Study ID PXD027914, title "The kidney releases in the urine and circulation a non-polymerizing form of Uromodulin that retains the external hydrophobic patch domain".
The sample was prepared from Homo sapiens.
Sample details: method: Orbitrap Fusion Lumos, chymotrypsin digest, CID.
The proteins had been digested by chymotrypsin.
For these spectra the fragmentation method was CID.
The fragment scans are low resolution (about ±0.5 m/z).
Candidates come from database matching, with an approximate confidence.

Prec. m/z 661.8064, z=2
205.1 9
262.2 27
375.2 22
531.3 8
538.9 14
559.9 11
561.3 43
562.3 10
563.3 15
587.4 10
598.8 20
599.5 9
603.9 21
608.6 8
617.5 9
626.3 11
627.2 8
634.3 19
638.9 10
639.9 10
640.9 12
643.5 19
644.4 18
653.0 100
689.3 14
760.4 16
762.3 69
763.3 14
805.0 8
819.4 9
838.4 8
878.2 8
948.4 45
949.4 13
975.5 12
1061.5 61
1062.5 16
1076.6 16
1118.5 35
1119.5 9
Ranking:
* MDTSKAQGELGW, 0.99
Modified residues: none | Chemical formula: C56H87N15O20S | Calculated monoisotopic mass: 1321.5973 Da | Precursor error: +0.8 ppm | Intensity explained: 76% | Bond coverage: 9 of 11 | Protein: Ephrin type-A receptor 1 (EPHA1, P21709) | Protein's organism: Homo sapiens | Observed mass: 1321.598 Da
Fragment assignments: [(205.1, "y(1)"), (262.2, "y(2)"), (375.2, "y(3)"), (561.3, "y(5)"), (689.3, "y(6)"), (760.4, "y(7)"), (975.5, "y(9)"), (1076.6, "y(10)"), (538.9, "y(10) 2+"), (563.3, "b(5)"), (634.3, "b(6)"), (762.3, "b(7)"), (819.4, "b(8)"), (948.4, "b(9)"), (1061.5, "b(10)"), (531.3, "b(10) 2+"), (1118.5, "b(11)"), (559.9, "b(11) 2+"), (653.0, "p-H2O 2+"), (562.3, "y(5) isotope"), (763.3, "b(7) isotope"), (949.4, "b(9) isotope"), (1062.5, "b(10) isotope"), (1119.5, "b(11) isotope")]